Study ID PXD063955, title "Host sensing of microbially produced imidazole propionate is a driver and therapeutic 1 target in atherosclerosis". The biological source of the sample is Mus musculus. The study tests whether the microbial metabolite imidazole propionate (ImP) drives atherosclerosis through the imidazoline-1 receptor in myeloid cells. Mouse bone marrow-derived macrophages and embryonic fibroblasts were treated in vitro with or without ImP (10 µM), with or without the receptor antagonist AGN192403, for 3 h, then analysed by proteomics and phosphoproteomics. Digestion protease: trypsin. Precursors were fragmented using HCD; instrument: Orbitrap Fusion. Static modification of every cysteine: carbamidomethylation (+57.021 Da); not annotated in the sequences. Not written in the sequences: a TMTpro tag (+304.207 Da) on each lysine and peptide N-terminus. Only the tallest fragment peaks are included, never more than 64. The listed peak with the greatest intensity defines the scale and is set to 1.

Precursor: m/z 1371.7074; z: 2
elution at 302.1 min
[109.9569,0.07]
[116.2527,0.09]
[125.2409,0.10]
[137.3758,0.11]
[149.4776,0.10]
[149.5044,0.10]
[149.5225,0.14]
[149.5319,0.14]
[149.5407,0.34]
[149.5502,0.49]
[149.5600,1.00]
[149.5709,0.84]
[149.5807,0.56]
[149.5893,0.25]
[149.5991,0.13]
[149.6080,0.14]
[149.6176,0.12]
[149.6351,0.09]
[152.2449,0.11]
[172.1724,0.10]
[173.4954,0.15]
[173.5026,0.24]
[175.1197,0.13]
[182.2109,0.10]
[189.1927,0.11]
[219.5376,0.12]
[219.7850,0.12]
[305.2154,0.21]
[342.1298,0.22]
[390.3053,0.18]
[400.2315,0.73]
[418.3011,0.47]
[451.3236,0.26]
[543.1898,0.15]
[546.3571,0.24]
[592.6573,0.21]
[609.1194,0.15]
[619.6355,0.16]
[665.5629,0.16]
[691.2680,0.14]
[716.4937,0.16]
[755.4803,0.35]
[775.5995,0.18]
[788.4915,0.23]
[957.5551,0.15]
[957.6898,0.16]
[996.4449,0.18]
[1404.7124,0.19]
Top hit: LQLEYCNLTATSCEPLASVLR 0.90
Modified residues: only the fixed ones
Error: -1.8 ppm
Matched intensity: 18%
Cleavages seen: 6 of 20
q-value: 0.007
From protein: Ribonuclease inhibitor (Rnh1, Q91VI7)
Protein positions: 142-162
Protein's organism: Mus musculus
Order taken from the database: L3-E4, Y5-L8, T9-E14, P15-L20
Explained peaks: b1 418.3011, y7 755.4803, b2 546.3571, b4 788.4915, tag ion 305.2154, y13 1404.7124, a1 390.3053, y1 175.1197